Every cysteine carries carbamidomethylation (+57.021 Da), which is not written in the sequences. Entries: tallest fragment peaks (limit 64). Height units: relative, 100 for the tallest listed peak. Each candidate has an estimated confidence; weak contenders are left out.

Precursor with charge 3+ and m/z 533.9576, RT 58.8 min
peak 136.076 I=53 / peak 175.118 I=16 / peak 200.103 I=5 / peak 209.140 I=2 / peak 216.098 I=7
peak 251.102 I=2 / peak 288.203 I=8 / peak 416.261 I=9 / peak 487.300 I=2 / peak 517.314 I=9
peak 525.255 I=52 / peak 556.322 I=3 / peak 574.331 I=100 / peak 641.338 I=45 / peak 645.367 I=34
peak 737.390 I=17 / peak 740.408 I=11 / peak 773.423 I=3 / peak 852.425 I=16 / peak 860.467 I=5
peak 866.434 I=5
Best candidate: VRQAGEVSQASAQLR
Confidence: 0.99
Next best: -
Modified residues: none | Chemical formula: C65H114N24O23 | Cleavages seen: 9 of 14 | Protein match: Metalloprotease TldD/E C-terminal domain-containing protein (PP_4950, Q88D77) | Position in protein: 41-55 | Organism: Pseudomonas putida
Marked peaks:
| m/z | ion |
|---|---|
| 175.118 | y_1 |
| 200.103 | internal QA |
| 216.098 | internal SQ |
| 288.203 | y_2 |
| 416.261 | y_3 |
| 487.300 | y_4 |
| 556.322 | y_5-H2O |
| 574.331 | y_5 |
| 641.338 | b_6 |
| 645.367 | y_6 |
| 740.408 | b_7 |
| 773.423 | y_7 |
| 860.467 | y_8 |

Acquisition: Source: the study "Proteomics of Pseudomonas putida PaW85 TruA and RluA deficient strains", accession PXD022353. The analysed material came from Pseudomonas putida KT2440. Sample details: strain: PaW85 (KT2440 isogenic); material: whole cells; genotype: wild type; medium: M9 glucose + casamino acids; time: mid-log phase. Peptides were generated by digestion with trypsin. Instrument used: LTQ Orbitrap XL.